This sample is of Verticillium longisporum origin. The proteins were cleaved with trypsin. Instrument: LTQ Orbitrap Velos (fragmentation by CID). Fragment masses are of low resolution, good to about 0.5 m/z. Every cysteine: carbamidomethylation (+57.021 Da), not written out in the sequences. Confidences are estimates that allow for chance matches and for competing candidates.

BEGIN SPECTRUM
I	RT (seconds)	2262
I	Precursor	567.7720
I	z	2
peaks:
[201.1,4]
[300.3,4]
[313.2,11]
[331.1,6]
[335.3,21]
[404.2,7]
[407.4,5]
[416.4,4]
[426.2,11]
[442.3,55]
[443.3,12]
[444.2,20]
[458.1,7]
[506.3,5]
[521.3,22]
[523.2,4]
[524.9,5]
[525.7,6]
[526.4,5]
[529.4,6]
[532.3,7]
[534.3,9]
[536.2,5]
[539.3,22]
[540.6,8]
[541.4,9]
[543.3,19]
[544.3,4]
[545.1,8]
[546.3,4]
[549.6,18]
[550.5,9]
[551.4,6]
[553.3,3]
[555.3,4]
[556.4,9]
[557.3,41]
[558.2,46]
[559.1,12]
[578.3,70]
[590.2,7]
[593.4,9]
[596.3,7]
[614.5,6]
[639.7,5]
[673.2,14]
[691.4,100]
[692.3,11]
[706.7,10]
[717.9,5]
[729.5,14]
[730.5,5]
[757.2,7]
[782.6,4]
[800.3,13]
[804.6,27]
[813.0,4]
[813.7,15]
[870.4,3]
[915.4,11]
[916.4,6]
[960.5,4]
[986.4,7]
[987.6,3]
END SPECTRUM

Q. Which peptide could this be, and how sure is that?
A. SGGEILGWCR (0.99)

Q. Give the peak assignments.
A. y5 = 691.4, y4 = 578.3, b6 = 557.3, y6 = 804.6, y3 = 521.3, b6-H2O = 539.3, y2 = 335.3, b5 = 444.2, b8 = 800.3, b5-H2O = 426.2, y7-H2O = 915.4, y5 iso1 = 692.3, b4-H2O = 313.2, b7-H2O = 596.3, b4 = 331.1, b7 = 614.5, b9 = 960.5